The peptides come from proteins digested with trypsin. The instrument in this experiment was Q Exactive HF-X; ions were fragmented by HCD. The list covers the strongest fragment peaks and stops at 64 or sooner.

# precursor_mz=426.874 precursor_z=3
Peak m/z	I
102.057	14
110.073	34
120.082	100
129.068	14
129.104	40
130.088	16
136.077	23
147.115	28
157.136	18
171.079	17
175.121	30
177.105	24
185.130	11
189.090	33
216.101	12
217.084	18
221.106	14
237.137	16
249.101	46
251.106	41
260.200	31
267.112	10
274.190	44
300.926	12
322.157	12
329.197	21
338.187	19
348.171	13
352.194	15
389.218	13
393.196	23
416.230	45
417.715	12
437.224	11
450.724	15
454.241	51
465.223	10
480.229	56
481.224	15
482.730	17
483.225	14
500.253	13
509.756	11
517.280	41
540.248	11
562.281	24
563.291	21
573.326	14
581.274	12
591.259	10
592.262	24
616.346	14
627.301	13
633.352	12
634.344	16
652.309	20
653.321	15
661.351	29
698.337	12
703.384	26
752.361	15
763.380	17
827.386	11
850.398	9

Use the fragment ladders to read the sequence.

The precursor at m/z 426.874, charge 3+, has a neutral mass of 1277.600 Da.

y-ion series, C-terminus onward, starting at 19.018 (water plus a proton):
y1 175.121: +156.103 = R
y2 322.157: +147.036 = M(+15.99)
y3 393.196: +71.039 = A
y4 480.229: +87.033 = S
y5 627.301: +147.072 = F
y6 698.337: +71.036 = A
y7 827.386: +129.049 = E
Remainder from the last y ion to MH+: 451.22 = a stretch that the mass alone does not identify

Stepping through the b ions from the N-terminus, beginning from a proton (1.007):
b2 216.101: +215.094 = maybe N + T, or Q + S; order not shown
b ion 581.274: +365.173 = a stretch that the mass alone does not identify
b ion 652.309: +71.035 = A

From b 216.101, y 827.386 and the neutral mass: 236.13 = maybe H + V; order not shown

Putting the steps together: [215.094][236.13]EAFSAM[Oxidation]R. This is not a full sequence.

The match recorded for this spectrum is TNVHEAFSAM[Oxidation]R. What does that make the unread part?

215.094 = TN (calculated 215.091)
236.13 = VH (calculated 236.127)
Its calculated mass is 1277.582 Da, and the precursor gives 1277.600.

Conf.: firm, 99%
Peak labels:
ion	m/z
imm E	102.057
imm H	110.073
imm F	120.082
y1	175.121
b2	216.101
y2	322.157
y3-CH4SO	329.197
y3	393.196
y4-CH4SO	416.230
y8-CH4SO++	450.724
y4	480.229
y8++	482.730
b5	581.274
y5	627.301
b6	652.309
y6	698.337
y7-CH4SO	763.380
y7	827.386